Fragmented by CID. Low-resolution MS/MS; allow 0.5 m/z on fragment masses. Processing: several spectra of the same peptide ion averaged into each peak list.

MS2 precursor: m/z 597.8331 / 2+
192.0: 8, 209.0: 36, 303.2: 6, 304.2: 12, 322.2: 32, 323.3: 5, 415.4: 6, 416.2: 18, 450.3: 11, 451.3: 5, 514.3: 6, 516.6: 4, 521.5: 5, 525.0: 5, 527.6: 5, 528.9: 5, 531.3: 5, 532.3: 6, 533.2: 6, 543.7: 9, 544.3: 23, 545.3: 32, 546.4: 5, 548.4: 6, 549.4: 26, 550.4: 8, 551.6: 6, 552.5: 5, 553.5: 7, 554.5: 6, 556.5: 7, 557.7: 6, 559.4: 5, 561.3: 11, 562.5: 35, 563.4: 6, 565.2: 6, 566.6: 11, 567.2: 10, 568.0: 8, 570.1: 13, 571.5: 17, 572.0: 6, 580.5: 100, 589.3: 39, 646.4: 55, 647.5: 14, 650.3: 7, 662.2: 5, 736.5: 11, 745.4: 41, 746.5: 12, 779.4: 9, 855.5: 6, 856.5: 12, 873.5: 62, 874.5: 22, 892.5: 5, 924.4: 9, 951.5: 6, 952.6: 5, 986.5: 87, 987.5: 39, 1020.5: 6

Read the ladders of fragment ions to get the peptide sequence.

The precursor ion at m/z 597.8331 carries charge 2+, so its neutral mass is 1193.652 Da.

Stepping through the y ions from the C-terminus, beginning from water plus a proton (19.018):
y2 303.2: +284.2 = a gap that may be F + H, or H + M(+15.99), or K/Q + R (this step gives no order)
y3 416.2: +113.0 = L/I
y4 545.3: +129.1 = E
y5 646.4: +101.1 = T
y6 745.4: +99.0 = V
y7 873.5: +128.1 = K/Q
y8 986.5: +113.0 = L/I
MH+ exceeds the last y ion by 208.2, corresponding to a gap that may be A + H (this step gives no order)

b-ion ladder, read starting at the N-terminus, from a single proton (1.007):
b2 209.0: +208.0 = a gap that may be A + H (this step gives no order)
b3 322.2: +113.2 = L/I
b4 450.3: +128.1 = K/Q
b5 549.4: +99.1 = V
b6 650.3: +100.9 = T
b7 779.4: +129.1 = E
b8 892.5: +113.1 = L/I
b9 1020.5: +128.0 = K/Q
The whole peptide (MH+ - H2O) lies 156.1 above the last b ion, matching R

Reading, N- to C-terminus: {208.0}L(K/Q)VTEL(K/Q)R (unresolved stretches are given as masses). Leu and Ile weigh the same, so both are written L.

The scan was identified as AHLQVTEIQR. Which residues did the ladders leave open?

208.0 = AH (calculated 208.096)
The whole peptide comes to 1193.652 Da, against 1193.652 measured.

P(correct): 99%
Fragment annotation:
mz,ion
209.0,b2
303.2,y2
304.2,b3-H2O
322.2,b3
416.2,y3
450.3,b4
451.3,b4 isotope
531.3,b5-H2O
532.3,b5-NH3
545.3,y4
546.4,y4 isotope
549.4,b5
550.4,b5 isotope
562.5,y9²⁺
589.3,precursor-H2O²⁺
646.4,y5
647.5,y5 isotope
650.3,b6
745.4,y6
746.5,y6 isotope
779.4,b7
855.5,y7-H2O
856.5,y7-NH3
873.5,y7
892.5,b8
986.5,y8
987.5,y8 isotope
1020.5,b9